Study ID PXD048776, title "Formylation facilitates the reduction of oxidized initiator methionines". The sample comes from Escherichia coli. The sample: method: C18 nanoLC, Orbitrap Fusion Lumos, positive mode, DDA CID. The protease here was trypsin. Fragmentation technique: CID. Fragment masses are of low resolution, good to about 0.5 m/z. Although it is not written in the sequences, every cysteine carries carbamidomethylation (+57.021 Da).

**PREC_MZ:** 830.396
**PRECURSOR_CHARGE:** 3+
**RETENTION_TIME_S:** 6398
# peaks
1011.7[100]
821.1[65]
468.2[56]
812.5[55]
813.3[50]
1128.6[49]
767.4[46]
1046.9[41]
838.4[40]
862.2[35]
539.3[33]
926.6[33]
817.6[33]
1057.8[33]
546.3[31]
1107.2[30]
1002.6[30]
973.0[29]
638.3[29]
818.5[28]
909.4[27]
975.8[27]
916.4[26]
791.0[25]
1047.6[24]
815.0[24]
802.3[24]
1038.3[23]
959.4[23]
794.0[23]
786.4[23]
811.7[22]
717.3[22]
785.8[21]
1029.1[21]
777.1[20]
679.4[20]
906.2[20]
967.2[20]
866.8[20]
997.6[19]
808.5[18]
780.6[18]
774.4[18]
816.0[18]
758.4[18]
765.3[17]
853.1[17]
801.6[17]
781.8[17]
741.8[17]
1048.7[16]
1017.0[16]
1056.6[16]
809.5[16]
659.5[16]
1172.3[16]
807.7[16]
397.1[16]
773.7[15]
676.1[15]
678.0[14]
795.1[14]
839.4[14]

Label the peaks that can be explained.
y3 +M[Dioxidation]SK	397.1
y4 +A	468.2
y5 +A	539.3
y6 +V	638.3
y7 +E	767.4
y8 +A	838.4
y9 +A	909.4
y10 +F	1056.6
y15++	815.0
y19++	1029.1
y20++ +G	1057.8
y21++ +V	1107.2
b13++	717.3
b14++ +F	791.0
b16++ +AA	862.2
b17++ +E	926.6
b19++ +VA	1011.7
b20++ +A	1046.9
b21++ +M[Dioxidation]	1128.6
b22++ +S	1172.3
b15-H2O++	817.6
b19-H2O++	1002.6
y8 iso1	839.4

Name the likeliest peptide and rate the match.
FEVGEGIEKVETDFAAEVAAM[Dioxidation]SK
Reliability: 90%

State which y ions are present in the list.
y3, y4, y5, y6, y7, y8, y9, y10, y15, y19, y20 and y21.

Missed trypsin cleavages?
Missed sites: 1, after K9.

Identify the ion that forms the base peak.
The annotation at m/z 1011.7 is b19++, which stands for the first 19 residues (FEVGEGIEKVETDFAAEVA), charge 2+.